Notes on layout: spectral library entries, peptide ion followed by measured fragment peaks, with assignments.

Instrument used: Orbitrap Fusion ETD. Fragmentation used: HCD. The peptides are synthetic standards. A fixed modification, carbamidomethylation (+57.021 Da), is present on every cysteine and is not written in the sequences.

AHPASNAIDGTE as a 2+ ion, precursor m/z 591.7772
(102.056, 158) [immonium E]
(110.072, 77) [immonium H]
(129.103, 205)
(130.051, 121) [y1-H2O]
(131.083, 100) [AS-CO internal]
(143.119, 129)
(147.113, 130)
(148.061, 595) [y1]
(159.077, 137) [AS internal]
(166.062, 89)
(175.120, 112)
(181.111, 130) [a2]
(183.114, 111)
(187.072, 141)
(192.078, 187)
(201.124, 258) [ID-CO internal]
(209.105, 933) [b2]
(211.109, 109)
(227.105, 81)
(228.099, 131)
(229.121, 120) [ID internal]
(231.099, 229) [y2-H2O]
(240.136, 82)
(244.094, 94)
(249.109, 382) [y2]
(256.094, 117) [DGT-H2O internal]
(274.105, 219) [DGT internal]
(286.141, 115) [IDG internal]
(288.118, 132) [y3-H2O]
(298.107, 78)
(300.157, 81) [AID internal]
(325.159, 118) [b7²⁺]
(353.220, 81)
(359.192, 95)
(370.175, 110) [PASN internal]
(385.133, 125)
(403.148, 392) [y4-H2O]
(424.188, 125)
(441.211, 431) [PASNA internal]
(484.740, 81)
(553.276, 92)
(554.292, 262) [PASNAI internal]
(578.273, 153) [b6]
(582.284, 89)
(582.776, 146) [p-H2O²⁺]
(600.289, 242)
(621.313, 107) [a7]
(649.309, 1000) [b7]
(669.322, 311)
(697.341, 779)
(726.341, 131)
(734.402, 152) [a8]
(745.365, 76) [b8-NH3]
(762.396, 440) [b8]
(782.344, 215)
(783.350, 415)
(877.419, 284) [b9]
(883.401, 94)
(934.446, 310) [b10]
(938.422, 95)
(953.457, 228)
(956.436, 258) [y10-H2O]
(1017.479, 112) [b11-H2O]
(1035.486, 82) [b11]
Conf.: confident